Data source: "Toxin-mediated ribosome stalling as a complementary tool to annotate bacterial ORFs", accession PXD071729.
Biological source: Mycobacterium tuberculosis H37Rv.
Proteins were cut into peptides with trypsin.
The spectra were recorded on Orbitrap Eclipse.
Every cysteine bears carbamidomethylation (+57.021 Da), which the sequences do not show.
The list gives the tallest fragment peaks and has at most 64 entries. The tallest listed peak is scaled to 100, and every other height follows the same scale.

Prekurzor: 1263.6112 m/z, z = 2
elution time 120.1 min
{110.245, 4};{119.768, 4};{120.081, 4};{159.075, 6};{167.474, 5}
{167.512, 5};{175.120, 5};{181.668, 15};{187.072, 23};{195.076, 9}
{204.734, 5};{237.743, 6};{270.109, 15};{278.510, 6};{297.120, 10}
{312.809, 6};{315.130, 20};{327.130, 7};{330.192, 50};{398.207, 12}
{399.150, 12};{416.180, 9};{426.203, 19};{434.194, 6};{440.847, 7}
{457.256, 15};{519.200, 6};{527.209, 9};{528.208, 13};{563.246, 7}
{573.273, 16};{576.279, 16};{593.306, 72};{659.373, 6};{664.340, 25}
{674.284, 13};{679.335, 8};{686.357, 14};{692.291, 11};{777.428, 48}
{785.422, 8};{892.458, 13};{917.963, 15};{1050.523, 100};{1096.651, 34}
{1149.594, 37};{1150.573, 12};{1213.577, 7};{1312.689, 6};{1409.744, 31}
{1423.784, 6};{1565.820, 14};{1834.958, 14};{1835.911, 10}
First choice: ETGEQFPGDGVFLVGTDIAPGTYR (prob. 90%)
Calculated monoisotopic mass: 2525.2074 Da | Error: +0.2 ppm | From protein: Uncharacterized protein Rv1352 (Rv1352, P9WM15) | Position in protein: 31-54 | Species: Mycobacterium tuberculosis | Stretches of unproven order: E1-F6, P7-D9, G10-V11, F12-L13, G15-T16, P20-Y23
Fragment assignments: 120.081: immonium F | 159.075: int TG | 175.120: y1 | 187.072: int GE | 270.109: b3-H2O | 297.120: int GEQ-H2O | 315.130: int GEQ | 327.130: int PGDG | 399.150: b4-H2O | 416.180: int TGEQ | 426.203: int PGDGV | 527.209: b5-H2O | 573.273: int PGDGVF | 576.279: y5-NH3 | 593.306: y5 | 664.340: y6 | 674.284: b6-H2O | 692.291: b6 | 777.428: y7 | 892.458: y8 | 917.963: y18^2+ | 1050.523: y10 | 1149.594: y11 | 1409.744: y13 | 1565.820: y15 | 1834.958: y18